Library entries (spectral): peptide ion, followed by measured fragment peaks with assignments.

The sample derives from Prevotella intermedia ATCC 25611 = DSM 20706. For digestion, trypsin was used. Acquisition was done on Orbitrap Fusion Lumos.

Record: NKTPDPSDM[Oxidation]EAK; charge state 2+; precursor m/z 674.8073
97.406 (0.04)
102.609 (0.05)
110.071 (0.19)
115.107 (0.05)
126.727 (0.06)
129.102 (0.90) (y(1)-H2O)
147.112 (0.19) (y(1))
158.565 (0.08)
167.118 (0.07)
170.624 (0.08)
171.850 (0.07)
173.128 (0.08)
178.244 (0.11)
183.113 (0.08)
184.108 (0.16)
195.145 (0.08)
198.124 (0.10)
204.599 (0.08)
209.092 (0.32)
215.178 (0.07)
218.149 (0.10) (y(2))
225.134 (0.14) (b(2)-H2O)
226.118 (0.49) (b(2)-NH3)
240.134 (0.09)
243.145 (0.92) (b(2))
256.790 (0.08)
265.129 (0.16)
282.156 (0.35)
284.172 (0.12)
312.153 (0.09)
312.734 (0.10)
316.183 (0.10)
326.182 (0.13) (b(3)-H2O)
327.166 (0.10) (b(6)^2)
344.193 (0.60) (b(3))
397.257 (0.12)
592.802 (0.12)
593.785 (0.16)
600.254 (0.09)
600.309 (0.11)
616.790 (0.09)
641.837 (0.21)
650.901 (0.09)
657.348 (0.10)
664.833 (0.10)
666.840 (0.16)
712.420 (0.08)
729.339 (0.36) (y(7)-CH4SO)
793.340 (0.66) (y(7))
905.762 (0.09)
941.419 (0.43) (y(9)-CH4SO)
954.511 (0.12)
1005.421 (1.00) (y(9))
1042.465 (0.20) (y(10)-CH4SO)
1106.467 (0.23) (y(10))
Match confidence: 85%
Other possibilities: NKTPDP[Oxidation]SDMEAK [10%]

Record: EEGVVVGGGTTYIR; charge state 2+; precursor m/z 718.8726
93.280 (0.03)
94.712 (0.03)
99.413 (0.03)
101.194 (0.03)
102.055 (0.07) (a(1))
104.008 (0.04)
104.247 (0.03)
110.071 (0.12)
116.070 (0.05)
120.080 (0.08)
128.107 (0.06)
128.214 (0.04)
129.102 (0.38)
130.086 (0.12)
136.075 (0.12) (imm(Y))
144.981 (0.04)
147.112 (0.17)
147.139 (0.05)
151.753 (0.05)
157.133 (0.07)
171.325 (0.05)
173.128 (0.04)
175.118 (0.15) (y(1))
178.244 (0.16)
185.092 (0.06)
186.712 (0.05)
197.128 (0.05)
199.144 (0.14) (int. VV)
215.138 (0.06)
219.116 (0.20)
226.118 (0.06)
238.397 (0.05)
241.082 (0.16) (b(2)-H2O)
245.129 (0.06)
247.111 (0.08)
248.160 (0.12)
259.091 (0.12) (b(2))
263.138 (0.08)
298.104 (0.11) (b(3)-H2O)
310.175 (0.07)
316.114 (0.14) (b(3))
348.583 (0.06)
369.177 (0.43)
375.138 (0.07)
387.188 (0.15) (a(4))
397.172 (0.23) (b(4)-H2O)
402.161 (0.07)
415.183 (0.18) (b(4))
434.262 (0.09)
496.242 (0.09) (b(5)-H2O)
633.799 (0.07)
707.382 (0.07)
767.402 (0.08) (y(7))
778.419 (0.10)
790.386 (0.07)
824.427 (1.00) (y(8))
923.495 (0.82) (y(9))
943.439 (0.06)
965.492 (0.07)
1022.563 (0.55) (y(10))
1129.508 (0.08)
1178.649 (0.09) (y(12))
1179.656 (0.10) (y(12)+i)
1218.833 (0.06)
Match confidence: 99%